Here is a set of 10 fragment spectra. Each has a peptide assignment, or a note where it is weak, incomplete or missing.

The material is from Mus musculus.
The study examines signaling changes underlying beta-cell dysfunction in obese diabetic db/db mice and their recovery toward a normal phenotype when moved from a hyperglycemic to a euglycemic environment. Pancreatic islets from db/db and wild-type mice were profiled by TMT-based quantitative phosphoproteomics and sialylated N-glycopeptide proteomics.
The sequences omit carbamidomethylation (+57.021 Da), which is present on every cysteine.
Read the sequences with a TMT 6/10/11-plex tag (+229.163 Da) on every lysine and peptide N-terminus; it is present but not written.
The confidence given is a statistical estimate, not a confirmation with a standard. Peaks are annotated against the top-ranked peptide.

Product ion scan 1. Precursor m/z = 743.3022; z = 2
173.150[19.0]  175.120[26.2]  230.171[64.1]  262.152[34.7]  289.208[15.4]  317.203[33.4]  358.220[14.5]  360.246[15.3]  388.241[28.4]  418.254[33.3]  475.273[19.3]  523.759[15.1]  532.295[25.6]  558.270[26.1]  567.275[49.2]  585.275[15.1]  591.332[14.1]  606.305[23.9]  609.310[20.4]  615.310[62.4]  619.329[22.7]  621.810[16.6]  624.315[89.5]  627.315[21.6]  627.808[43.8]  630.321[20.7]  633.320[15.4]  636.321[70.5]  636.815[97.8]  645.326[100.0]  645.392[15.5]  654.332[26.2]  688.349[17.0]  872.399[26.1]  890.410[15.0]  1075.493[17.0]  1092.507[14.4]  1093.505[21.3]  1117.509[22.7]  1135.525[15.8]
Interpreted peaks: y1 = 175.120, y2 = 262.152, y3 = 418.254, b1 = 317.203, b2 = 388.241, b3 = 475.273, b4 = 532.295, b5 = 619.329, b6-H3PO4 = 688.349, a1 = 289.208, a2 = 360.246, a5 = 591.332, whole tag = 230.171
Leading candidate: SASGSS[Phospho]S[Phospho]DRSR
Certainty: 0.55
Not ruled out: SASGSSS[Phospho]DRS[Phospho]R 0.25; SASGSS[Phospho]SDRS[Phospho]R 0.10; SASGS[Phospho]SS[Phospho]DRSR 0.05
Protein's organism: Mus musculus

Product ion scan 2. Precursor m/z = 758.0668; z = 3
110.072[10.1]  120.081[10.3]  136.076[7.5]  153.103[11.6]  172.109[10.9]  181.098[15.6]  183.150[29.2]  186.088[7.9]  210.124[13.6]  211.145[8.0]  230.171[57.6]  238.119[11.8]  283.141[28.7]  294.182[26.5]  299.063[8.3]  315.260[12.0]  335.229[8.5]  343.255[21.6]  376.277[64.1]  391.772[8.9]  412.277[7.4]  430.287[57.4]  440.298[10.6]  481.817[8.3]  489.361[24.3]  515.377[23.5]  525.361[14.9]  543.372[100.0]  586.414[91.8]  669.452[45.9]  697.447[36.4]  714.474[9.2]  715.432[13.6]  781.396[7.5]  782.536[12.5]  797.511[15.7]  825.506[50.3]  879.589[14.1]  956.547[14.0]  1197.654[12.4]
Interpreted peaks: y1 = 376.277, y2 = 489.361, y3 = 586.414, b1 = 343.255, b2 = 430.287, b3 = 543.372, b5 = 697.447, b6 = 825.506, b7 = 956.547, y4-H3PO4 = 669.452, y4-H3PO4++ = 335.229, y5-H3PO4 = 782.536, y5-H3PO4++ = 391.772, y6-H3PO4 = 879.589, y6-H3PO4++ = 440.298, b2-H2O = 412.277, b3-H2O = 525.361, b10-H3PO4 = 1197.654, a1 = 315.260, a3 = 515.377, a6 = 797.511, int LP-CO = 183.150, int GQ = 186.088, int LP = 211.145, int PGQ = 283.141, whole tag = 230.171
Leading candidate: ISLPGQMTGT[Phospho]PIT[Phospho]PLK
Certainty: 0.85
Not ruled out: ISLPGQMT[Phospho]GTPIT[Phospho]PLK 0.15
Modifications: phosphorylation on T10 and phosphorylation on T13 | Protein's organism: Mus musculus

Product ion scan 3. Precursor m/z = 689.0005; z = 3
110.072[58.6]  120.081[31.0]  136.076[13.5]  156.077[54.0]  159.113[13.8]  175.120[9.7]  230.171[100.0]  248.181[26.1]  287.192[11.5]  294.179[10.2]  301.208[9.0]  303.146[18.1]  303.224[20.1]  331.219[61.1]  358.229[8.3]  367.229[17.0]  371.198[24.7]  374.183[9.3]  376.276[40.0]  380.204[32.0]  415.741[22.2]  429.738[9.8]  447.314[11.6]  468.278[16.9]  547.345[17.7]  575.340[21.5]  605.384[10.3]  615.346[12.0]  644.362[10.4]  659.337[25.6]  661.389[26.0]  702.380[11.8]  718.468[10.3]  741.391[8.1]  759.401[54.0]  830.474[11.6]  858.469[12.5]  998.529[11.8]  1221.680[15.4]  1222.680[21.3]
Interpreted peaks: no assignments
Leading candidate: not identified

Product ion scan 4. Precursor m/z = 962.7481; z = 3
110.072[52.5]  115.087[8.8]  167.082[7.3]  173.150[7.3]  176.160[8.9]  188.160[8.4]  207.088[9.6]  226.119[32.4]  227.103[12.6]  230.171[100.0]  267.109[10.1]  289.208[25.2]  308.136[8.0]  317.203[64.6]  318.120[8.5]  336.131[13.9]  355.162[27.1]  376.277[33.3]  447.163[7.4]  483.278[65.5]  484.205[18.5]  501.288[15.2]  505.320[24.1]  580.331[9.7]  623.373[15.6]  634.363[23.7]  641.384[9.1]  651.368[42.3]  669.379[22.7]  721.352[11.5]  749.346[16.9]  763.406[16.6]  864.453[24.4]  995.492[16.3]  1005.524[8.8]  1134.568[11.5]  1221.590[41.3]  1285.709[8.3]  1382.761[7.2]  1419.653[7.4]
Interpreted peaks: y1 = 376.277, y2 = 505.320, y3 = 634.363, y4 = 763.406, y5 = 864.453, y6 = 995.492, y8 = 1221.590, b1 = 317.203, b5 = 749.346, y10-H3PO4 = 1419.653, b3-H3PO4 = 483.278, b4-H3PO4 = 580.331, b5-H3PO4 = 651.368, b8-H3PO4 = 1005.524, b9-H3PO4 = 1134.568, a1 = 289.208, a5 = 721.352, int PQ = 226.119, int EP = 227.103, int EH = 267.109, int PQE = 355.162, int PQEE = 484.205, imm. H = 110.072, whole tag = 230.171
Leading candidate: SPS[Phospho]PAPQEEHS[Phospho]EPEMTEEEK
Certainty: 0.98
Not ruled out: nothing close
Modifications: phosphorylation on S3 and phosphorylation on S11 | Protein's organism: Mus musculus

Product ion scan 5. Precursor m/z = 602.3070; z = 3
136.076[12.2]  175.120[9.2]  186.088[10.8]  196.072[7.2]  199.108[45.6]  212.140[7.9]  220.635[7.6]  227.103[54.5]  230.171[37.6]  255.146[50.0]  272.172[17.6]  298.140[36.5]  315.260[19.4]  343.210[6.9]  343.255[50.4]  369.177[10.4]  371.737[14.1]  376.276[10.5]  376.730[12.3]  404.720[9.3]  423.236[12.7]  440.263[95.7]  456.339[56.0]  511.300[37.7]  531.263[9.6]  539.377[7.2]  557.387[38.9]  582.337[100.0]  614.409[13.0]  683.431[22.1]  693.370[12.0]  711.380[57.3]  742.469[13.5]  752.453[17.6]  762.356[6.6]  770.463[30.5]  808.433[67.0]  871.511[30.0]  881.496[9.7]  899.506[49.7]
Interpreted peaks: y1 = 175.120, y2 = 272.172, y3 = 343.210, y4 = 440.263, y4++ = 220.635, y5 = 511.300, y6 = 582.337, y7 = 711.380, y8 = 808.433, y8++ = 404.720, b1 = 343.255, b2 = 456.339, b3 = 557.387, b4 = 614.409, y2-NH3 = 255.146, y4-NH3 = 423.236, y7-H2O = 693.370, b3-H2O = 539.377, b5-H3PO4 = 683.431, b6-H3PO4 = 770.463, b7-H3PO4 = 899.506, a1 = 315.260, int EP-CO = 199.108, int EP = 227.103, int PEA = 298.140, int PEAA = 369.177, whole tag = 230.171
Leading candidate: ILTGS[Phospho]SEPEAAPAPR
Certainty: 0.65
Not ruled out: ILTGSS[Phospho]EPEAAPAPR 0.35
Protein's organism: Mus musculus

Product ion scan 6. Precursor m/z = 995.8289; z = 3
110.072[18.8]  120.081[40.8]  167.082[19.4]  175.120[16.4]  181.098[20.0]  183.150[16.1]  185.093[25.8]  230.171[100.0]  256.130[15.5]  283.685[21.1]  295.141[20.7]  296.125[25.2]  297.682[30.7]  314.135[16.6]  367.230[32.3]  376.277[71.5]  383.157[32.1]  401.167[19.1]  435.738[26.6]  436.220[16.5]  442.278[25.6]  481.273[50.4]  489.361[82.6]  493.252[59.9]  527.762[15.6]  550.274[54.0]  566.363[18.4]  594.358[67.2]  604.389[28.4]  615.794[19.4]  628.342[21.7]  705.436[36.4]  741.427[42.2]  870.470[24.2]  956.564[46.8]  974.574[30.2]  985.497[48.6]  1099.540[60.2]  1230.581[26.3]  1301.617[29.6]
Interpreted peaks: y1 = 376.277, y2 = 489.361, y3 = 604.389, y4 = 705.436, b1 = 367.230, b2 = 481.273, b3 = 594.358, b3++ = 297.682, b4 = 741.427, b5 = 870.470, b5++ = 435.738, b6 = 985.497, b6++ = 493.252, b7 = 1099.540, b7++ = 550.274, b8 = 1230.581, b8++ = 615.794, b9 = 1301.617, y7-H3PO4 = 974.574, a3 = 566.363, int PS-H2O = 167.082, int PS = 185.093, int PSE-H2O = 296.125, int PSE = 314.135, int PSES = 401.167, imm. H = 110.072, imm. F = 120.081, whole tag = 230.171
Leading candidate: HNLFEDNMALPSESVS[Phospho]SLTDLK
Certainty: 0.85
Not ruled out: HNLFEDNMALPSES[Phospho]VSSLTDLK 0.05; HNLFEDNMALPS[Phospho]ESVSSLTDLK 0.05
Modifications: phosphorylation on S16 | Protein's organism: Mus musculus

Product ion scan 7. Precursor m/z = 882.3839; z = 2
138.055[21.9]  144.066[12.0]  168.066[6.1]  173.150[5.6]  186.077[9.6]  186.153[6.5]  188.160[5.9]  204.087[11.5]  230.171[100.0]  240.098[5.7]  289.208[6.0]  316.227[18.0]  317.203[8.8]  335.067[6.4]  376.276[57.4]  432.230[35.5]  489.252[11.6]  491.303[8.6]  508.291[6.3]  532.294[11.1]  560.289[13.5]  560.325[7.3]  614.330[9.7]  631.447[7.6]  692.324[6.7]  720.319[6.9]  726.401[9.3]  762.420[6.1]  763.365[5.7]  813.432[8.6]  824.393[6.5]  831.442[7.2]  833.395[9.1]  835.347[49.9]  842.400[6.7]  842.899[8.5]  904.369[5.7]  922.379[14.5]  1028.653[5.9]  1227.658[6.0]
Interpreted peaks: y1 = 376.276, y2 = 491.303, b1 = 317.203, b2 = 432.230, b3 = 489.252, b4 = 560.289, b5 = 720.319, b6 = 835.347, b7 = 922.379, y3-H3PO4 = 560.325, y6-H3PO4 = 831.442, b7-H2O = 904.369, a1 = 289.208, a4 = 532.294, a5 = 692.324, parent-H3PO4++ = 833.395, whole tag = 230.171
Leading candidate: SDGACDSPSS[Phospho]DK
Certainty: 0.75
Not ruled out: SDGACDSPS[Phospho]SDK 0.15; SDGACDS[Phospho]PSSDK 0.05
Protein's organism: Mus musculus

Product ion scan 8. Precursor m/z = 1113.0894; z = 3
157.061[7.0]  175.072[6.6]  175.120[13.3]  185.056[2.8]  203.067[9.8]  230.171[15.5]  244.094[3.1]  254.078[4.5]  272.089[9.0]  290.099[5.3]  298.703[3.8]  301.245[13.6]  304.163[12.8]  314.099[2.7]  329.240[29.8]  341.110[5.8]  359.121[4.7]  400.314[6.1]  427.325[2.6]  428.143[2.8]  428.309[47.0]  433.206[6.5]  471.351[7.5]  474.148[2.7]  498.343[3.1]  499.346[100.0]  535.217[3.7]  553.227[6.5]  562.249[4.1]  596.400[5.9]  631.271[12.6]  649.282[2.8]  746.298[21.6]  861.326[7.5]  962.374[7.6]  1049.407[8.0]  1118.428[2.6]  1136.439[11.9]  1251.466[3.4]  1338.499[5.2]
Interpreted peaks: y1 = 175.120, y2 = 304.163, y3 = 433.206, y4 = 562.249, b1 = 329.240, b2 = 428.309, b3 = 499.346, b4 = 596.400, y5-H3PO4 = 631.271, y6-H3PO4 = 746.298, y7-H3PO4 = 861.326, y8-H3PO4 = 962.374, y9-H3PO4 = 1049.407, y10-H3PO4 = 1136.439, y11-H3PO4 = 1251.466, y12-H3PO4 = 1338.499, a1 = 301.245, a2 = 400.314, a3 = 471.351, int SS-H2O = 157.061, int SS = 175.072, int SD-H2O = 185.056, int SD = 203.067, int SSD-H2O = 272.089, int SSD = 290.099, whole tag = 230.171
Leading candidate: VVAPPS[Phospho]SSDSSSDSSSDSDSSTDDS[Phospho]EEER
Certainty: 0.20
Not ruled out: VVAPPSS[Phospho]SDSSSDSSSDSDSSTDDS[Phospho]EEER 0.15; VVAPPSSS[Phospho]DSSSDSSSDSDSSTDDS[Phospho]EEER 0.15; VVAPPSSSDS[Phospho]SSDSSSDSDSSTDDS[Phospho]EEER 0.10

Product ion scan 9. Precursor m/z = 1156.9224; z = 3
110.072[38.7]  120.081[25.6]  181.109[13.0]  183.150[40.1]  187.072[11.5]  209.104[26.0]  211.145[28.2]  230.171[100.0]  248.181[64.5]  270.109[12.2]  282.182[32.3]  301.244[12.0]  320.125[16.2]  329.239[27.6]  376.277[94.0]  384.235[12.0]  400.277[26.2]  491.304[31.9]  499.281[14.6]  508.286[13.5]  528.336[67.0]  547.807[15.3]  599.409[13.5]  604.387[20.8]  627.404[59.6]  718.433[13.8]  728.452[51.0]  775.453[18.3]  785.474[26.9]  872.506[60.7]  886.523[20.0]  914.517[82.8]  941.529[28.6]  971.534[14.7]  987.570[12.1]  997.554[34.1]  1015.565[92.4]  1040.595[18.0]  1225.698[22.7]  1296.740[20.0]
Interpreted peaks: y1 = 376.277, y2 = 491.304, y3 = 604.387, y4 = 718.433, y5 = 775.453, y6 = 872.506, b1 = 329.239, b2 = 400.277, b3 = 528.336, b4 = 627.404, b5 = 728.452, b6 = 785.474, b7 = 914.517, b8 = 1015.565, b10 = 1225.698, b11 = 1296.740, y7-H3PO4 = 941.529, y8-H3PO4 = 1040.595, b8-H2O = 997.554, a1 = 301.244, a4 = 599.409, a7 = 886.523, a8 = 987.570, int PI-CO = 183.150, int GE = 187.072, int PI = 211.145, int PIA = 282.182, int FGD = 320.125, imm. F = 120.081, whole tag = 230.171
Leading candidate: VAQVTGETPIAVMGEFGDLN[Deamidated]AVS[Phospho]PGNLDK
Certainty: 0.55
Not ruled out: VAQVTGETPIAVMGEFGDLNAVS[Phospho]PGNLDK with an M+1 precursor 0.35
Protein's organism: Mus musculus

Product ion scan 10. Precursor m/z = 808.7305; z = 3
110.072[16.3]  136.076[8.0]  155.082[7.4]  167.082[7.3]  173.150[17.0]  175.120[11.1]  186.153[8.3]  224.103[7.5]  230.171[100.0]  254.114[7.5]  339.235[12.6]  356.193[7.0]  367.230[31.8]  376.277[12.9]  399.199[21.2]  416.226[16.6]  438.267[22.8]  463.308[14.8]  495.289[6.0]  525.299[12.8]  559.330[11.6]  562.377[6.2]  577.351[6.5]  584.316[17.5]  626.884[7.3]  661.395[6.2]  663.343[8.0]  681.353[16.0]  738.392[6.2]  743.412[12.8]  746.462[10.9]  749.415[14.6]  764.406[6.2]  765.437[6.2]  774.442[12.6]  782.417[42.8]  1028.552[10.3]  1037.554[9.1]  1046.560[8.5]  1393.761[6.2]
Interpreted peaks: y1 = 175.120, y4 = 416.226, y6 = 584.316, y8 = 782.417, y10++ = 626.884, b1 = 367.230, b2 = 438.267, b3 = 525.299, y4-NH3 = 399.199, y8-H2O = 764.406, y11-H3PO4++ = 661.395, y13-H3PO4++ = 774.442, b5-H3PO4 = 681.353, a1 = 339.235, int PG = 155.082, imm. H = 110.072, whole tag = 230.171
Leading candidate: HASSS[Phospho]PES[Phospho]LKPTPAPGSR
Certainty: 0.85
Not ruled out: HASS[Phospho]SPES[Phospho]LKPTPAPGSR 0.10
Modifications: phosphorylation on S5 and phosphorylation on S8 | Protein's organism: Mus musculus